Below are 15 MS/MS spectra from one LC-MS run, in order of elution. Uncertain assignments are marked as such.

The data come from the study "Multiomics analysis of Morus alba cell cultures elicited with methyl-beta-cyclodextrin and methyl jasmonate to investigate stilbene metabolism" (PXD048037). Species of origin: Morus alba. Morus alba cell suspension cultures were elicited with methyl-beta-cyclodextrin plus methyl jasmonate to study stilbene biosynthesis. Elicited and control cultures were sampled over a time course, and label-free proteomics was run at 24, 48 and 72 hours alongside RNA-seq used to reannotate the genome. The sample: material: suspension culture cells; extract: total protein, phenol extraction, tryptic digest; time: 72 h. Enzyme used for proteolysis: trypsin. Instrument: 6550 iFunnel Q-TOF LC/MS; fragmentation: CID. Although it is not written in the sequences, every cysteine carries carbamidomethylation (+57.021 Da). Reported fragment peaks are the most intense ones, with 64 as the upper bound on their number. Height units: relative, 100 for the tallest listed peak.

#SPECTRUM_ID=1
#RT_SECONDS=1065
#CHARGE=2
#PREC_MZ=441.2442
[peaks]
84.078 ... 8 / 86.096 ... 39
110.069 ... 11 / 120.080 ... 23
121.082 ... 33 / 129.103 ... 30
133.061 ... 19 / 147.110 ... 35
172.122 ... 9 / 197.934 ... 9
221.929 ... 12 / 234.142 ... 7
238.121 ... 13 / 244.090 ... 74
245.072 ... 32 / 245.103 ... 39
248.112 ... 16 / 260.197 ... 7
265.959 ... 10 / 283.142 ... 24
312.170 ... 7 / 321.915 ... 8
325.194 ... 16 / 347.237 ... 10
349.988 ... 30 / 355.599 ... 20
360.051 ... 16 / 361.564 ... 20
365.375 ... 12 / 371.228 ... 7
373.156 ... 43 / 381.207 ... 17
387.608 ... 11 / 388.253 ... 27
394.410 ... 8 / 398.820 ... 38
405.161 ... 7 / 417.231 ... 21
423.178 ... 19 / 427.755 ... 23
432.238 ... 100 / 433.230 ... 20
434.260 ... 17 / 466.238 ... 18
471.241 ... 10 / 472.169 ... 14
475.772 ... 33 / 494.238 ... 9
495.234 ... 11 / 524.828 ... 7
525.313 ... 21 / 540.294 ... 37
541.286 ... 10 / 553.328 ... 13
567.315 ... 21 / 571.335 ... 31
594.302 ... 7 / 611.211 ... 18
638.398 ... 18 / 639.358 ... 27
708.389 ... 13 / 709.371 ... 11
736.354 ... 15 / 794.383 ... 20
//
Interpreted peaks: 147.110 y1, 260.197 y2, 388.253 y3, 525.313 y4, 638.398 y5, 244.090 b2, 494.238 b4, 129.103 y1-H2O, 371.228 y3-NH3, 466.238 a4, 432.238 precursor-H2O(2+), 86.096 imm(L/I), 110.069 imm(H)
Possible identities: {"(fo)-SQIHQLK": 0.55, "S(fo)QIHQLK": 0.30, "anything else": 0.15}

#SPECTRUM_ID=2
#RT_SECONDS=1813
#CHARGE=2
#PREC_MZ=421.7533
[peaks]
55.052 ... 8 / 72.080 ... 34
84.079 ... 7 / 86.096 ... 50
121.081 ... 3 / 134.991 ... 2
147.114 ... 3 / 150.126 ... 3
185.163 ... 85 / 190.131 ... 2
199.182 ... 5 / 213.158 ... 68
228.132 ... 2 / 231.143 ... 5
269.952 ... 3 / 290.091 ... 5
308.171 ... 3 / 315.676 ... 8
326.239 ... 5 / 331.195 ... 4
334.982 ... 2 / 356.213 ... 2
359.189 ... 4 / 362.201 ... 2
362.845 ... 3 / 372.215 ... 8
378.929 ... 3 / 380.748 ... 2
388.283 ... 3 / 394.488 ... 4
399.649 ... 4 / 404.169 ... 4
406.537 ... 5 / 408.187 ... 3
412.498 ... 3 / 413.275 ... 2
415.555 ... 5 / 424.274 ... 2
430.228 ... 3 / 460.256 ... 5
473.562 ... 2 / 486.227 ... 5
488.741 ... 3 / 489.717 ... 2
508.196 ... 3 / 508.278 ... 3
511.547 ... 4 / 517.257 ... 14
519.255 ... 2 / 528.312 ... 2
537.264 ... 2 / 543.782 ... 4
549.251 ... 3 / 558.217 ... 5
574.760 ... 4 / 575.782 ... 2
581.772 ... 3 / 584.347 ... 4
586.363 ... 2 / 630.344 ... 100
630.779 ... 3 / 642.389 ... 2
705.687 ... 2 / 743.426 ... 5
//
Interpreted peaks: none made
Possible identities: no reliable match

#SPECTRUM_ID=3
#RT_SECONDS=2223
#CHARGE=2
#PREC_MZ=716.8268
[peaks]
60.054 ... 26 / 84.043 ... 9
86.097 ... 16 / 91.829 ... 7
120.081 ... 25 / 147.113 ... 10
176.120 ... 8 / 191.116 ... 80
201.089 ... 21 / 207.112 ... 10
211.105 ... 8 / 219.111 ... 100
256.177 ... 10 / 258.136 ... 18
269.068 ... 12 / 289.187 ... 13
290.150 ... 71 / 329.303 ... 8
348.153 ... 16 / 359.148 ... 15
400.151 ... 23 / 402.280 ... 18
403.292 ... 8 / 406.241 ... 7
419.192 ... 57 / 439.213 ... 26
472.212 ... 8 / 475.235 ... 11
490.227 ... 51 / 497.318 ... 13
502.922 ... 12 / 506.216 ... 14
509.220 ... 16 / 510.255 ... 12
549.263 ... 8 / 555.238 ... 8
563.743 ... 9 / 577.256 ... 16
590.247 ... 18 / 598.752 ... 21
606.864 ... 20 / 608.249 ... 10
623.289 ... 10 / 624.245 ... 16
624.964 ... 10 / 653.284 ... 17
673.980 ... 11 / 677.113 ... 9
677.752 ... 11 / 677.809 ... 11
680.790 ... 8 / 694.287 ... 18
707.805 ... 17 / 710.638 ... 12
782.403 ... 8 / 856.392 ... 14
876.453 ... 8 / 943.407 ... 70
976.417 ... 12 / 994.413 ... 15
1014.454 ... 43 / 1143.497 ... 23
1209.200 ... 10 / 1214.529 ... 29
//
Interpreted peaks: none made
Possible identities: not identified

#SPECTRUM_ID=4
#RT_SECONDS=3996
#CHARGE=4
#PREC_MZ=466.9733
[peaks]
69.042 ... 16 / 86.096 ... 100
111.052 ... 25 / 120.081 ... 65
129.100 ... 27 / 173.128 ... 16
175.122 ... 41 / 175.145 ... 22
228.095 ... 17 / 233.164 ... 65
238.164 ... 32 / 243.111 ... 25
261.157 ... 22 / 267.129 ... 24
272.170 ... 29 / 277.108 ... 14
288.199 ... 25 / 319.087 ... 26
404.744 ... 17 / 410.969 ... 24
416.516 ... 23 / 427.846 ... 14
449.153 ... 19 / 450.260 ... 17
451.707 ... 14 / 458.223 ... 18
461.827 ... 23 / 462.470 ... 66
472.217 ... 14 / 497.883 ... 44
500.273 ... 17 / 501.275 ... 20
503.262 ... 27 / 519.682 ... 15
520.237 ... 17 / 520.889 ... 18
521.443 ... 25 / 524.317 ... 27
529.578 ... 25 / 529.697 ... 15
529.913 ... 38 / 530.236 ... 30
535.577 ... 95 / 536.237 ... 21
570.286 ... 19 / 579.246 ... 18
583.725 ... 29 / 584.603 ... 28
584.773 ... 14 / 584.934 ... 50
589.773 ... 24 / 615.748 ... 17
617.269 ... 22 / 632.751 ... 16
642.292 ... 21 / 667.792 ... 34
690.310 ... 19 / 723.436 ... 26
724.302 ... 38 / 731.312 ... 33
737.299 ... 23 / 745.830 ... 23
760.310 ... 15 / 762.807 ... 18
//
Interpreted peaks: none made
Possible identities: no confident match

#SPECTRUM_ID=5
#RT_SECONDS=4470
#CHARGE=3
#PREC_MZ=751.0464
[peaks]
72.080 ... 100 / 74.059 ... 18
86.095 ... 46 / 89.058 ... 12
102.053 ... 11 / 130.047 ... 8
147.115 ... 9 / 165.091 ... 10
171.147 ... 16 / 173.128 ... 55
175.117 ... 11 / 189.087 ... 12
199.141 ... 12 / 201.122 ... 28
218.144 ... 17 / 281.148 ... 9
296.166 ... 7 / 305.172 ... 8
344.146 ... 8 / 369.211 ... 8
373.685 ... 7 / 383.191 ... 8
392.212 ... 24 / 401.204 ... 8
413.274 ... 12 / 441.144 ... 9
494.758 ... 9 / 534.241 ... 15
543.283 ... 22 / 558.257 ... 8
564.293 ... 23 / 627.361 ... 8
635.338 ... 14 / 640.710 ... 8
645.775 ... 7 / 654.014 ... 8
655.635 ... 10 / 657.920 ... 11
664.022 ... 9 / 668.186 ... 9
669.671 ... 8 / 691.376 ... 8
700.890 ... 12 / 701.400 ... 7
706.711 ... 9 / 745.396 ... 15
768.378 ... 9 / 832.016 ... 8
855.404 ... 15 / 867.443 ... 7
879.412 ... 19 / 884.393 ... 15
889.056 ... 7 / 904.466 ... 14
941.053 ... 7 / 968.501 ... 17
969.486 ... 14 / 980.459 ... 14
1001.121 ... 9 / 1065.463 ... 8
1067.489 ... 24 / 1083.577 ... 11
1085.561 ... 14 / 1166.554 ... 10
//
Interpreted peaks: 147.115 y1, 74.059 y1(2+), 392.212 y4, 564.293 y6, 635.338 y7, 879.412 y9, 201.122 b2, 401.204 b4, 373.685 y8-H2O(2+), 383.191 b4-H2O, 855.404 b8-H2O, 173.128 a2, 189.087 internal TS, 72.080 imm(V), 86.095 imm(L/I)
Possible identities: {"TVEAIEETVVVSIDEAATSSAK isolated at M+2": 0.65, "anything else": 0.35}

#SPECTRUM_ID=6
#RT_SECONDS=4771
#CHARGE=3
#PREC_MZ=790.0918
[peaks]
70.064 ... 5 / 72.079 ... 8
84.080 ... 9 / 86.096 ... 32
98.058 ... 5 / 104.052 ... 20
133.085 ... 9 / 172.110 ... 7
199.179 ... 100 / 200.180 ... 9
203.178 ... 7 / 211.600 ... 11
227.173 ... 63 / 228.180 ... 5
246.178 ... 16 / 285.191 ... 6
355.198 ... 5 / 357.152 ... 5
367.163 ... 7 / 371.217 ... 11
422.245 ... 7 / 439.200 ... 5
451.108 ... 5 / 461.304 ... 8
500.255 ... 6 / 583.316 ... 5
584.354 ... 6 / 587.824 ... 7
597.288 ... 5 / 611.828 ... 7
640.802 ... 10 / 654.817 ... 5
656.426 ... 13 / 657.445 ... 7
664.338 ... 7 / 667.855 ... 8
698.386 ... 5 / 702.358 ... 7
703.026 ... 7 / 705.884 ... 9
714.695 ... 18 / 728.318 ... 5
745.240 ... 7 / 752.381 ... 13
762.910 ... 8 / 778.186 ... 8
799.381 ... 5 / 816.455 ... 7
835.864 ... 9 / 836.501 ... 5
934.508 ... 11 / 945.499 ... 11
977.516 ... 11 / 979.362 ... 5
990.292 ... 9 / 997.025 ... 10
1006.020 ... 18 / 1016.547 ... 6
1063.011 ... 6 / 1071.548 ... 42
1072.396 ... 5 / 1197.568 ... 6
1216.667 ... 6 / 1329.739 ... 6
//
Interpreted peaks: 246.178 y2, 656.426 y6, 816.455 y7, 945.499 y8, 1016.547 y9, 1216.667 y11, 1329.739 y12, 977.516 y18(2+), 1006.020 y19(2+), 1071.548 y20(2+), 714.695 y20(3+), 227.173 b2, 500.255 y9-NH3(2+), 997.025 y19-H2O(2+), 1063.011 y20-NH3(2+), 583.316 b6-H2O, 667.855 b13-H2O(2+), 199.179 a2, 70.064 imm(P), 72.079 imm(V), 84.080 imm(K-NH3), 86.096 imm(L/I), 104.052 imm(M)
Possible identities: {"LIMGSVSN(deam)HVISLAECPVTIVK": 0.85, "anything else": 0.15}
Precursor mass error: -0.3 ppm
Explained intensity: 59%
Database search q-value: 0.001

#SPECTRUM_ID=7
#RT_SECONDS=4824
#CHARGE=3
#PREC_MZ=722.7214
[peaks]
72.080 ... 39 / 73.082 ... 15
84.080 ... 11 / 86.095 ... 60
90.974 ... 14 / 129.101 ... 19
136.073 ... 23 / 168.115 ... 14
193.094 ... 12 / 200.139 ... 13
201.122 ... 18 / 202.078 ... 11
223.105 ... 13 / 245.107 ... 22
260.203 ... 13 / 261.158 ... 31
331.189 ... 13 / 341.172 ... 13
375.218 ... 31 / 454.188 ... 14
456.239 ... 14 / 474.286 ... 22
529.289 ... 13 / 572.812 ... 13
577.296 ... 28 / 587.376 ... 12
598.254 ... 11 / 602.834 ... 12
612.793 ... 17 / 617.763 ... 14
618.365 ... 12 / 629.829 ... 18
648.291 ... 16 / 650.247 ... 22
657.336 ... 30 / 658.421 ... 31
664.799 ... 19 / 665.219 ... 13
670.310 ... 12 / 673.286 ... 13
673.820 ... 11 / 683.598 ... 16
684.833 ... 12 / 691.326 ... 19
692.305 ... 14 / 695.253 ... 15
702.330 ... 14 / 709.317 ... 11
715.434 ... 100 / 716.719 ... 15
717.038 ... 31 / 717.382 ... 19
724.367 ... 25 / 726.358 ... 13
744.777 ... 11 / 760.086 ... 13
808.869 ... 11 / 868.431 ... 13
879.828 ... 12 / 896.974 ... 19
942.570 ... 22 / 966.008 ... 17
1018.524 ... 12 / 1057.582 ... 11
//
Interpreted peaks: 375.218 y3, 474.286 y4, 587.376 y5, 658.421 y6, 715.434 y7, 942.570 y9, 577.296 b5, 724.367 b6, 612.793 b11(2+), 726.358 b13(2+), 129.101 y1-H2O, 168.115 b2-H2O, 716.719 precursor-H2O(3+), 717.038 precursor-NH3(3+), 72.080 imm(V), 84.080 imm(K-NH3), 86.095 imm(L/I)
Possible identities: {"GKEYVFVANSD(me)NLGAIVDLK": 0.55, "anything else": 0.45}

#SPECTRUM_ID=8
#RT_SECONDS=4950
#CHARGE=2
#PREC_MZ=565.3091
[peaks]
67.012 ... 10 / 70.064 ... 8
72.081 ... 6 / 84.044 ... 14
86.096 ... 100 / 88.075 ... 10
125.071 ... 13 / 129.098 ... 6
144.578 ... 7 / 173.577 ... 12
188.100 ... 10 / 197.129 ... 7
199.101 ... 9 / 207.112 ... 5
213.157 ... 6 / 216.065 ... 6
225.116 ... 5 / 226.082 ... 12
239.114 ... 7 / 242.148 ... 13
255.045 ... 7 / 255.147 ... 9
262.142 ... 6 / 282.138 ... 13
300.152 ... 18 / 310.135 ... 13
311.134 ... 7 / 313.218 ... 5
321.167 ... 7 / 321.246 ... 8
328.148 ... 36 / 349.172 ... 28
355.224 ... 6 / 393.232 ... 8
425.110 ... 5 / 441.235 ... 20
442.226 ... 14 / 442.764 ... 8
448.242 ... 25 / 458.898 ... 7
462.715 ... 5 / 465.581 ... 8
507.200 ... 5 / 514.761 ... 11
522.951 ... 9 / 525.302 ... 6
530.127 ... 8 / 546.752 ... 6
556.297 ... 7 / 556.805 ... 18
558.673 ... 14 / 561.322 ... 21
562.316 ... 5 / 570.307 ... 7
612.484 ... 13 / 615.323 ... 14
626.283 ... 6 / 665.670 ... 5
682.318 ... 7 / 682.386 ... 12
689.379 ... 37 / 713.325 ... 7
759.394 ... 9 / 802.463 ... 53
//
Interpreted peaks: 262.142 y2, 349.172 y3, 448.242 y4, 561.322 y5, 689.379 y6, 802.463 y7, 328.148 b3, 441.235 b4, 682.386 b6, 393.232 y7-NH3(2+), 310.135 b3-H2O, 300.152 a3, 556.297 precursor-H2O(2+), 556.805 precursor-NH3(2+), 242.148 internal LQ, 72.081 imm(V), 84.044 imm(E-H2O), 86.096 imm(L/I)
Possible identities: {"(fo)-EGLLQLVSDK": 0.85, "anything else": 0.15}
Precursor mass error: +0.9 ppm
Explained intensity: 54%
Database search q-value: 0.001

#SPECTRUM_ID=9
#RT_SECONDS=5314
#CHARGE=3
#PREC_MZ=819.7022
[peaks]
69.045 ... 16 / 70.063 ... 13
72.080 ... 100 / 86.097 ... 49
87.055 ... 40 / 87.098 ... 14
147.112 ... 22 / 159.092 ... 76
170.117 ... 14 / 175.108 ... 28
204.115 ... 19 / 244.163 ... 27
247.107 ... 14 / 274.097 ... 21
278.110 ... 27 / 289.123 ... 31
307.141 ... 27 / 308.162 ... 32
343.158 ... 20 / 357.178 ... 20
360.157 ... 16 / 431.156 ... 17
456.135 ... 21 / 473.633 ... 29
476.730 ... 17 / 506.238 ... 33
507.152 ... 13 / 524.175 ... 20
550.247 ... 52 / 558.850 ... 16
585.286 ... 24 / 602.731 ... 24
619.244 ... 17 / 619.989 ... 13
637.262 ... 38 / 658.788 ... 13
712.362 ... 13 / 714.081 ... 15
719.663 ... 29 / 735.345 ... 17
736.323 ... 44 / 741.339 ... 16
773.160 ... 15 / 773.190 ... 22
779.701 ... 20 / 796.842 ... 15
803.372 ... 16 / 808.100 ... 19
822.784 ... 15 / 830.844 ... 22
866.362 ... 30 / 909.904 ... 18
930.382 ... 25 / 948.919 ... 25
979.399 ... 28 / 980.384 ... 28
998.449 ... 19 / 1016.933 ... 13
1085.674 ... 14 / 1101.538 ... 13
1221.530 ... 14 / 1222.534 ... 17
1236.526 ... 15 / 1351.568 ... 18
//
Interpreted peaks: 147.112 y1, 307.141 y2, 550.247 y4, 979.399 y7, 1236.526 y10, 1351.568 y11, 343.158 b3, 637.262 b5, 736.323 b6, 1221.530 b10, 360.157 y5-NH3(2+), 619.244 b5-H2O, 524.175 internal DNYM, 72.080 imm(V), 86.097 imm(L/I), 87.055 imm(N), 159.092 imm(W), 1222.534 b10 M+1
Possible identities: {"IDNYMVQQ(deam)LDGTVNEWGWCK": 0.40, "IDNYMVQ(deam)QLDGTVNEWGWCK": 0.40, "IDNYMVQQLDGTVNEWGWCK isolated at M+1": 0.10}

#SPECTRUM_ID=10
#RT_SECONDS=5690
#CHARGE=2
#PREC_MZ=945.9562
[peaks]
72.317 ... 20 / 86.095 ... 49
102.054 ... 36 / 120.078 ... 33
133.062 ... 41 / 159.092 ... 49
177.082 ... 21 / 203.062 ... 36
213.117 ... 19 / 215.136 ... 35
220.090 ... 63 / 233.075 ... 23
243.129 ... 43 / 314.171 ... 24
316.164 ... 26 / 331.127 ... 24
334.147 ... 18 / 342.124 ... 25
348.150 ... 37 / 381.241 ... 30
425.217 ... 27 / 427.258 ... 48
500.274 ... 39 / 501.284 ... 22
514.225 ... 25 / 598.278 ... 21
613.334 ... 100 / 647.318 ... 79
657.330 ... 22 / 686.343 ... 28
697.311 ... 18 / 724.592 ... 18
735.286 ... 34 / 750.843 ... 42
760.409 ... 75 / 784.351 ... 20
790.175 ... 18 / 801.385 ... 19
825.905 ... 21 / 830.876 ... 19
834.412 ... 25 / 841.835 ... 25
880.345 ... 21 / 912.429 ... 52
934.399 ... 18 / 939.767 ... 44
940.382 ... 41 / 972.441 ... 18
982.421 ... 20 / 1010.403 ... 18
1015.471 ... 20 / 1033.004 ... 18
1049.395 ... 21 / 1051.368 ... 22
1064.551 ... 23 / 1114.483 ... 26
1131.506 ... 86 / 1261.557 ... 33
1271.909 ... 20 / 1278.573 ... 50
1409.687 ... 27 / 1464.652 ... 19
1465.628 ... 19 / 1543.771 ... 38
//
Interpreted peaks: 133.062 y1, 220.090 y2, 348.150 y3, 1131.506 y10, 1278.573 y11, 1464.652 y12, 314.171 b3, 427.258 b4, 613.334 b5, 760.409 b6, 1543.771 b13, 203.062 y2-NH3, 331.127 y3-NH3, 1114.483 y10-NH3, 1261.557 y11-NH3, 102.054 a1, 215.136 a2, 86.095 imm(L/I), 159.092 imm(W)
Possible identities: {"EIALWFPEGTVNWQSN": 0.85, "anything else": 0.15}
Precursor mass error: +1.6 ppm
Explained intensity: 42%
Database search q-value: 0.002

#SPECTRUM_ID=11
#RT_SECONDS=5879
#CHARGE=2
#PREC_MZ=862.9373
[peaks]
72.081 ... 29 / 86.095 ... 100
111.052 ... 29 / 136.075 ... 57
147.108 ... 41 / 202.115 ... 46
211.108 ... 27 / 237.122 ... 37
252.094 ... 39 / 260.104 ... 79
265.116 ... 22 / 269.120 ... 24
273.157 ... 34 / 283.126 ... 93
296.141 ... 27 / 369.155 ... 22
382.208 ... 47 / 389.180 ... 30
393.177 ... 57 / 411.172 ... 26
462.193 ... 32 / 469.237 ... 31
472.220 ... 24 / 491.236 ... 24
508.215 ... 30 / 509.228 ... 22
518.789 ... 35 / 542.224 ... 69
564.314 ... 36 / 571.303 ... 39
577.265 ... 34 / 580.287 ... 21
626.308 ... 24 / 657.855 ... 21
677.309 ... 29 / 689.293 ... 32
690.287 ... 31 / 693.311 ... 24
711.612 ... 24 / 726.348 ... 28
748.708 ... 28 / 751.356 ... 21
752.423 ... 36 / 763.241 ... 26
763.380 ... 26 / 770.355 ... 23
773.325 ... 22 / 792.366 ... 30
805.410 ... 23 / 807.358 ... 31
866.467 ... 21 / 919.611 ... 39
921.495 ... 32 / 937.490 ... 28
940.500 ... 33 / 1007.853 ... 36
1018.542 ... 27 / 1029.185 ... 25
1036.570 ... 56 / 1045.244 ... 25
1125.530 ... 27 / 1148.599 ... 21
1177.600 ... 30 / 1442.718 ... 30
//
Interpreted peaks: 283.126 y2, 542.224 y4, 689.293 y5, 269.120 b3, 382.208 b4, 469.237 b5, 752.423 b8, 866.467 b9, 1036.570 b11, 265.116 y2-H2O, 393.177 y3-H2O, 770.355 y6-H2O, 1125.530 y10-H2O, 252.094 b3-NH3, 564.314 b6-H2O, 508.215 internal FMQT, 72.081 imm(V), 86.095 imm(L/I), 136.075 imm(Y)
Possible identities: {"NGPLSIGINAVFMQTY": 0.99}
Precursor mass error: -0.2 ppm
Explained intensity: 38%
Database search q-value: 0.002

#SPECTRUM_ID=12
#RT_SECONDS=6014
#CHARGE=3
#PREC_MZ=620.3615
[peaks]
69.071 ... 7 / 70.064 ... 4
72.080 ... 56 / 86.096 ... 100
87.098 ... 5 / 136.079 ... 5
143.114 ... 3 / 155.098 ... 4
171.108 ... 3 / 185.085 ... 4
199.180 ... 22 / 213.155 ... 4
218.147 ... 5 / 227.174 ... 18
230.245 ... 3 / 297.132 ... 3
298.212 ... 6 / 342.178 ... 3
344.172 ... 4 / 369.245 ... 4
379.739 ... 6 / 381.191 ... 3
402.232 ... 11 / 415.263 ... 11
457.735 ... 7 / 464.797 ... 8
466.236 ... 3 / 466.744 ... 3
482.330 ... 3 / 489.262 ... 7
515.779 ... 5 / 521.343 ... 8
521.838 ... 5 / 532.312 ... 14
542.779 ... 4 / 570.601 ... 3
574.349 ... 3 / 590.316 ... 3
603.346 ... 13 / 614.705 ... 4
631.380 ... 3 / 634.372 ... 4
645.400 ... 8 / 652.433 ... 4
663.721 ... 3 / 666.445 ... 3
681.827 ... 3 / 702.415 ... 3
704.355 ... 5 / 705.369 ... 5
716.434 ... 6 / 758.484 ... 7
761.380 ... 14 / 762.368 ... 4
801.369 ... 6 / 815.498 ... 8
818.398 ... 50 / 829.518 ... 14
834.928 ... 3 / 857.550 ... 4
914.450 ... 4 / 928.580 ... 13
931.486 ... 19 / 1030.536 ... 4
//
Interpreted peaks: none made
Possible identities: no confident match

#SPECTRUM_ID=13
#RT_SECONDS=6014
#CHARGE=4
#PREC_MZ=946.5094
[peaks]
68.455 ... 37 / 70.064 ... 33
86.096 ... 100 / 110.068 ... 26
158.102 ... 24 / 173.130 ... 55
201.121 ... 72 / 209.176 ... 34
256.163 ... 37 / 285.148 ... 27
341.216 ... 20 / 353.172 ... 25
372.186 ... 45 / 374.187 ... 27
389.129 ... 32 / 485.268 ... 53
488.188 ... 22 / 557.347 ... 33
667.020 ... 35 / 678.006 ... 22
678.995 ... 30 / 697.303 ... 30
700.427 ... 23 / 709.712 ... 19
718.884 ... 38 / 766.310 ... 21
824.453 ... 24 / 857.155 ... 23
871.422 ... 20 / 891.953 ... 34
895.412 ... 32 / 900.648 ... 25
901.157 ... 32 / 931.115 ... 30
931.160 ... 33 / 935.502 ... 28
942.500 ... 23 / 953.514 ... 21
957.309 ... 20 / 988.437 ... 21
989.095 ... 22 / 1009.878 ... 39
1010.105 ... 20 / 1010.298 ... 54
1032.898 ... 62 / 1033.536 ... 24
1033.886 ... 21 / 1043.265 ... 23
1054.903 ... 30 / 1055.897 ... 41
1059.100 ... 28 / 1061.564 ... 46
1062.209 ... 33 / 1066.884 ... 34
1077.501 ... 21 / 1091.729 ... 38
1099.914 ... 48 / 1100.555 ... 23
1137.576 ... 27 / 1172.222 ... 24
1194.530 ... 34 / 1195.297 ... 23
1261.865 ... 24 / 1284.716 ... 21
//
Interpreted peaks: 953.514 y8, 718.884 y12(2+), 709.712 y18(3+), 1284.716 y22(2+), 1032.898 y27(3+), 201.121 b2, 372.186 b4, 485.268 b5, 935.502 y8-H2O, 173.130 a2, 341.216 internal QVI, 389.129 internal TGDD, 70.064 imm(P), 86.096 imm(L/I)
Possible identities: {"TVGNIVTGDDLQTQVIIQHQALPCLLNLLNTNHK isolated at M+2": 0.55, "anything else": 0.45}

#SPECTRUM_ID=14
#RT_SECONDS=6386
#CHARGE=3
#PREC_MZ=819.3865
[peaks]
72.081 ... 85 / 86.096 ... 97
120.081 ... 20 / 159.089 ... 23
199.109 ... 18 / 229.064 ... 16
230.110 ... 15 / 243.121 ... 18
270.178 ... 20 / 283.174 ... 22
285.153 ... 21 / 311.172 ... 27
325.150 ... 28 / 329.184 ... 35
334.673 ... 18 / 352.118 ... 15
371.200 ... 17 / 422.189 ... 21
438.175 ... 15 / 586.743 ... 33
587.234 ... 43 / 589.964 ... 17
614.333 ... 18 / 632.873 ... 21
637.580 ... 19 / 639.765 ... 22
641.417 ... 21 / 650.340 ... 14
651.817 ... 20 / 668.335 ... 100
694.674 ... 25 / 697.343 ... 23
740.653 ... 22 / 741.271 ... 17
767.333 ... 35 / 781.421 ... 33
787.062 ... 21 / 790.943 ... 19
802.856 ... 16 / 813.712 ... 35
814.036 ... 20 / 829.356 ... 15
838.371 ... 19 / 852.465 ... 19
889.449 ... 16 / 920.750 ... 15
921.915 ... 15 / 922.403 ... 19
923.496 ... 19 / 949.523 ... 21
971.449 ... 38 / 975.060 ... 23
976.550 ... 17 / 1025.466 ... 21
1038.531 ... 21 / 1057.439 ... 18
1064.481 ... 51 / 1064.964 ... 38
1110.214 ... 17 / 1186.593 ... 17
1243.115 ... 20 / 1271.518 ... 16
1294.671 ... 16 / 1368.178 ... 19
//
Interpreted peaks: 668.335 y6, 334.673 y6(2+), 781.421 y7, 852.465 y8, 923.496 y9, 1038.531 y10, 921.915 y16(2+), 971.449 y17(2+), 1064.481 y18(2+), 230.110 b3, 329.184 b4, 614.333 b6, 311.172 b4-H2O, 813.712 precursor-NH3(3+), 72.081 imm(V), 86.096 imm(L/I), 120.081 imm(F), 159.089 imm(W)
Possible identities: {"AGTVWVNCFDVFDAAIPFGGYK with a sodium ion in place of a proton (+21.982 Da); the site is not settled": 0.40, "anything else": 0.60}

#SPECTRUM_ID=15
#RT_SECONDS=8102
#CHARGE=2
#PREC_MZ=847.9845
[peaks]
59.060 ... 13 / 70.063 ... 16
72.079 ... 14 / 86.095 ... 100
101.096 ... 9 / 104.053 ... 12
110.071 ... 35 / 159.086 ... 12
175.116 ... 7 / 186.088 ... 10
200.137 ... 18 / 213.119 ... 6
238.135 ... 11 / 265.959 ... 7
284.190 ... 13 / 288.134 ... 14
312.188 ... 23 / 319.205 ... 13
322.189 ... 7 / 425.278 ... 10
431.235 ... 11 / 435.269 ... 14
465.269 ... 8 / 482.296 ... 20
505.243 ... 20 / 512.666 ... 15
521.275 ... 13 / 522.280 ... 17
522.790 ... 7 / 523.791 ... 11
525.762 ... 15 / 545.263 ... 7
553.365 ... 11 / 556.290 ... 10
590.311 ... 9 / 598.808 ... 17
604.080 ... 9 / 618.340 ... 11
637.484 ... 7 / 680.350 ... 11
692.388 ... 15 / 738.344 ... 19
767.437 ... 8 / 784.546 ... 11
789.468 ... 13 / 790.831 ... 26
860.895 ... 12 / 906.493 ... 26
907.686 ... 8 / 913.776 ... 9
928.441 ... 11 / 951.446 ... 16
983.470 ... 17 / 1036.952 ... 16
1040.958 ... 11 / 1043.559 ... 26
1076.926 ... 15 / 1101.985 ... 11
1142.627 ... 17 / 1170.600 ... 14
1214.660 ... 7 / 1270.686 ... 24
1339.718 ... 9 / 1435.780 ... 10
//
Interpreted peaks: 175.116 y1, 322.189 y2, 435.269 y3, 906.493 y8, 1043.559 y9, 522.280 y9(2+), 1142.627 y10, 1270.686 y12, 692.388 y13(2+), 312.188 b3, 425.278 b4, 482.296 b5, 789.468 b8, 72.079 imm(V), 86.095 imm(L/I), 110.071 imm(H)
Possible identities: {"(fo)-GILLGAVHGVVESLFR": 0.75, "anything else": 0.25}